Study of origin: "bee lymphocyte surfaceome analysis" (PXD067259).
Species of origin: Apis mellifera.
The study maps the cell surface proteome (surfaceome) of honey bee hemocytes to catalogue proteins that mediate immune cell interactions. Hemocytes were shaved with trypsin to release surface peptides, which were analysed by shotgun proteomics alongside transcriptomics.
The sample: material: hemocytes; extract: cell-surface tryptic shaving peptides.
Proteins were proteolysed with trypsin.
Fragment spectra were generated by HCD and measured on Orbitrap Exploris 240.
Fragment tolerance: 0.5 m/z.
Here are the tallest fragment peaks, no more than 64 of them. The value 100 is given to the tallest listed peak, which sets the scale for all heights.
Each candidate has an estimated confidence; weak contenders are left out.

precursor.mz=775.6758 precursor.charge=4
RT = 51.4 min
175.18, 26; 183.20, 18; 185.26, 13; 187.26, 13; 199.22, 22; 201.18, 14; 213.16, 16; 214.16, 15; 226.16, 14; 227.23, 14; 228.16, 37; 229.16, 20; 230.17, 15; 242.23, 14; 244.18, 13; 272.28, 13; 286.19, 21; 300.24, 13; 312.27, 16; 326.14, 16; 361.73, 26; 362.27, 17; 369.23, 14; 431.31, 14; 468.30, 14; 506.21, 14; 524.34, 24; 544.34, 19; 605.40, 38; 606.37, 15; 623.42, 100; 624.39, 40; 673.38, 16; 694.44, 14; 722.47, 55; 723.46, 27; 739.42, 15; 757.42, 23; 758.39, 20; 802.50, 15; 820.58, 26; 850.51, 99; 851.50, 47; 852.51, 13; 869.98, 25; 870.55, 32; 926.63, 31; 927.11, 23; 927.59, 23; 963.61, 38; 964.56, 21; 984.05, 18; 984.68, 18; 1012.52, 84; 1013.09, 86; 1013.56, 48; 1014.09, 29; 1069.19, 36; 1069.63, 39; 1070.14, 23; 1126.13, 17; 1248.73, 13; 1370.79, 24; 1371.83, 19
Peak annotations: 175.18 = y1; 228.16 = y2-H2O; 300.24 = y3-NH3; 312.27 = b6^2; 361.73 = b7^2; 431.31 = y4; 506.21 = b5-H2O; 524.34 = b5; 544.34 = y5; 605.40 = b6-H2O; 606.37 = b6-H2O+i; 623.42 = b6; 624.39 = b6+i; 673.38 = y6; 694.44 = a7; 722.47 = b7; 723.46 = b7+i; 802.50 = y7; 820.58 = y14^2; 850.51 = b8; 851.50 = b8+i; 869.98 = y15^2; 926.63 = y16^2; 963.61 = b9; 964.56 = b9+i; 984.05 = y17^2; 1012.52 = y18^2; 1069.19 = y19^2; 1248.73 = b12; 1370.79 = y12; 1371.83 = y12+i
Assignment: HGLDTVVQILGDIVLRPQITEEEINAAR - 99%
PTMs: none | Chemical formula: C135H227N39O44 | Calculated monoisotopic mass: 3098.6724 Da | Precursor mass error: +0.5 ppm | Intensity explained: 58% | Cleavages seen: 16 of 27 | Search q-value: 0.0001 | Species: Apis mellifera | Measured neutral mass: 3098.674 Da